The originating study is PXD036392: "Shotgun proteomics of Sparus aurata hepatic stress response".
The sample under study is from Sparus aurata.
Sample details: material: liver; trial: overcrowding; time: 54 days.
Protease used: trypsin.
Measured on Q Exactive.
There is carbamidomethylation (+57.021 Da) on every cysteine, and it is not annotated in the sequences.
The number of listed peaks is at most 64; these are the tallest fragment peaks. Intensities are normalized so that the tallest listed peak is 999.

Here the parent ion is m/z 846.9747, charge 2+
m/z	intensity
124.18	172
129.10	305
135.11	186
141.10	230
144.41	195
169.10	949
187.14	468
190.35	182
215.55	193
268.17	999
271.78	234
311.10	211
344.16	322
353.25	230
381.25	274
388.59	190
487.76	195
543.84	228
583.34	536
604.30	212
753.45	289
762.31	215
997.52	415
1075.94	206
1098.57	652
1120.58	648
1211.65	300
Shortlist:
#1 TIPAVITEDLGPPLEK - fairly high, 90%
Modifications: none
Molecular formula: C77H129N17O25
Mass error: +0.2 ppm
Share of listed intensity explained: 46%
Cleavages seen: 5 of 15
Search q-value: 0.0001
Species: Sparus aurata
Assignments:
- 129.10: y1-H2O
- 187.14: a2
- 268.17: internal PAV
- 381.25: internal IPAV
- 583.34: y5
- 753.45: y7
- 997.52: y9
- 1098.57: y10
- 1211.65: y11